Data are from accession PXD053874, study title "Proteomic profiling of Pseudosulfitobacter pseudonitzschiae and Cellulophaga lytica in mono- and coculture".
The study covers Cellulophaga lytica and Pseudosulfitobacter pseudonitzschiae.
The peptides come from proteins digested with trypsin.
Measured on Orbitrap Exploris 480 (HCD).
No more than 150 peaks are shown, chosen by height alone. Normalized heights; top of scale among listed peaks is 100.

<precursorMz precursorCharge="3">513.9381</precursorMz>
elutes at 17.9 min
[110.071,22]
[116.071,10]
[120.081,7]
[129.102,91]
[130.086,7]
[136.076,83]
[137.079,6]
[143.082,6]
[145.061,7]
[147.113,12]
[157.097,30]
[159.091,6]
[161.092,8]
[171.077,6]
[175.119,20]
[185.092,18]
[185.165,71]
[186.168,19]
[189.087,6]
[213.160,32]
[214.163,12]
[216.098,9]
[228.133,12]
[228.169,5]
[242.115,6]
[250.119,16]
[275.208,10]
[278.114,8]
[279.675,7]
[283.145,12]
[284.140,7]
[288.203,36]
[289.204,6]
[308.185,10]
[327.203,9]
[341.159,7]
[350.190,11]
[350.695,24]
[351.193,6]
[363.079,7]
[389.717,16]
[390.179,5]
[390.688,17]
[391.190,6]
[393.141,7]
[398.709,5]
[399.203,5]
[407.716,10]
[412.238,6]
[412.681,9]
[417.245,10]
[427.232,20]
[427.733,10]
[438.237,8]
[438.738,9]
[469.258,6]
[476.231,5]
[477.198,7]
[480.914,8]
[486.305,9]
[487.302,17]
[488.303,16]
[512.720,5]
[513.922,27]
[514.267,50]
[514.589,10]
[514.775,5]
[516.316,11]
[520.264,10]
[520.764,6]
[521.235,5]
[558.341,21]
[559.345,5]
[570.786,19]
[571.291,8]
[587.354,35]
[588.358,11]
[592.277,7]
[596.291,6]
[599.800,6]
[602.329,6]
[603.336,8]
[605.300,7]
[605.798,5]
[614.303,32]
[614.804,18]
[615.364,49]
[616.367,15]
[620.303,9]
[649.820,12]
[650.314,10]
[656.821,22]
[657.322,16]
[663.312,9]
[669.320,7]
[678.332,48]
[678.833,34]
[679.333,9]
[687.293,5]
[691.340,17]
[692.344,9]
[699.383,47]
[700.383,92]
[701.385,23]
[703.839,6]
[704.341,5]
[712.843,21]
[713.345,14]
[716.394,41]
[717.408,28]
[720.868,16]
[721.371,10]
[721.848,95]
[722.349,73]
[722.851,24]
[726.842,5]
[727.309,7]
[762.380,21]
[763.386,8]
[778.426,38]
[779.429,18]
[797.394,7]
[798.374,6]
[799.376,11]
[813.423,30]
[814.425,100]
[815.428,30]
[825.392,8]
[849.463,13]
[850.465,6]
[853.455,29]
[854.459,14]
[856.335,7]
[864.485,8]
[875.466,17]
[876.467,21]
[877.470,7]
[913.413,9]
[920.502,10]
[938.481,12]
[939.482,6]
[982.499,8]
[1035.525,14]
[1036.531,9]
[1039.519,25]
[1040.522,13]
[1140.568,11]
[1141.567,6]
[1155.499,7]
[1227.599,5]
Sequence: VKNYDAAYGPWKK, probability 99%
Formula: C73H106N18O19 | Theoretical neutral mass: 1538.7882 Da | Error: +2.8 ppm | Intensity explained: 25% | Cleavages seen: 11 of 12 | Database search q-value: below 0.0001 | Neutral mass: 1538.792 Da | Stretches of unproven order: P10-W11
What each peak is: y1-H2O = 129.102; y1-NH3 = 130.086; immonium Y = 136.076; immonium Y isotope = 137.079; y1 = 147.113; immonium W = 159.091; b2 = 228.169; y2 = 275.208; y4++ = 279.675; y5++ = 308.185; internal GPW = 341.159; y6++ = 389.717; internal NYD = 393.141; internal PWK = 412.238; internal GPWK = 469.258; y12+++ = 480.914; internal KNYD = 521.235; y4 = 558.341; y4 isotope = 559.345; y10++ = 599.800; y5 = 615.364; y5 isotope = 616.367; b5 = 620.303; y11++ = 656.821; y11++ isotope = 657.322; b6 = 691.340; b6 isotope = 692.344; y12++ = 720.868; y12++ isotope = 721.371; b7 = 762.380; b7 isotope = 763.386; y6 = 778.426; y6 isotope = 779.429; y7 = 849.463; y7 isotope = 850.465; y8 = 920.502; y9 = 1035.525; y9 isotope = 1036.531